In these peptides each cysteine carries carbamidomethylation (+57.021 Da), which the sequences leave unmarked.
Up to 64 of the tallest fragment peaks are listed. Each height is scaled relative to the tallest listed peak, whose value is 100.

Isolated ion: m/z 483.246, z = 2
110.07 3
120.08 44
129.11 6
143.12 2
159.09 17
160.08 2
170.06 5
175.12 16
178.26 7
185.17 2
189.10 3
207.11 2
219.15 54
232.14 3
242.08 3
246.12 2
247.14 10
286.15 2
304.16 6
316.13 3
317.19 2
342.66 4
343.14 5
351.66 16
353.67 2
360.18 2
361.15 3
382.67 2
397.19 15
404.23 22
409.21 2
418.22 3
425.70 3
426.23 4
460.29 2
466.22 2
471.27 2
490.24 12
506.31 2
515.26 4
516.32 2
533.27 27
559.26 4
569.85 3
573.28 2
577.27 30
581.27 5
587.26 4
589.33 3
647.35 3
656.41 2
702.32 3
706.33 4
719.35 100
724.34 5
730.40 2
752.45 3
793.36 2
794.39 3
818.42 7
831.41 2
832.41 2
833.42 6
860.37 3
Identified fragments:
ion	m/z
y1	175.12
y3	317.19
y4	404.23
y5	533.27
y6	719.35
y6++	360.18
y7	818.42
b2	247.14
y5-H2O	515.26
y6-NH3++	351.66
b6-H2O	702.32
a2	219.15
int VW	286.15
int WE	316.13
immonium F	120.08
immonium W	159.09
First choice: FVWESAAR, very strong
Mods: none
Calculated monoisotopic mass: 964.4767 Da
Matched intensity: 63%
Bonds covered: 6 of 7
Observed mass: 964.477 Da

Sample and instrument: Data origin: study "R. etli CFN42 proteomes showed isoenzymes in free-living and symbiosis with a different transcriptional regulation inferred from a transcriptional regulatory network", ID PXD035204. Source species: Rhizobium etli CFN 42. Sample details: strain: CFN42; material: free-living cells; setting: free-living culture; time: 6 h growth; medium: minimal medium with ammonium chloride and succinate. The digesting enzyme was trypsin. Instrument used: LTQ. Fragmentation used: HCD.